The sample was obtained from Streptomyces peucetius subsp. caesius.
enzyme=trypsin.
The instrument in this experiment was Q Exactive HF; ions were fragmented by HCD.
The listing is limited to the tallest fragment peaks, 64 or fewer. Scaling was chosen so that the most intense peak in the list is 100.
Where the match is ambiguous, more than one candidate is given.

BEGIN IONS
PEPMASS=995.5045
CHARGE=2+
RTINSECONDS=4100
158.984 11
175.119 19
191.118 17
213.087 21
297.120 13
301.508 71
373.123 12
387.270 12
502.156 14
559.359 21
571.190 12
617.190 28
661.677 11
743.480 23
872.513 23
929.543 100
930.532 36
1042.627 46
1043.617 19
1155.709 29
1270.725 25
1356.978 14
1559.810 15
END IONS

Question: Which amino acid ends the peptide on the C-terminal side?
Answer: R, arginine.

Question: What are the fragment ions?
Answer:
ion	m/z
y1	175.119
a2	191.118
internal PD	213.087
y3	387.270
y5	559.359
internal PDC[Carbamidomethyl]ED	617.190
y7	743.480
y8	872.513
y9	929.543
y10	1042.627
y11	1155.709
y12	1270.725
y14	1559.810

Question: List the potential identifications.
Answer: AFPDC[Carbamidomethyl]EDLLGEAITALVR - confident

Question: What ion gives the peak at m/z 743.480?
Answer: Identity of m/z 743.480: y7 - the last 7 residues (AITALVR), charge 1+.

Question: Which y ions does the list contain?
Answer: y1, y3, y5, y7, y8, y9, y10, y11, y12 and y14.

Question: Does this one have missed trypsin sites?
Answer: Missed cleavages: none.

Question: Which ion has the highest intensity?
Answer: That's y9 at m/z 929.543, in other words the last 9 residues (GEAITALVR), charge 1+.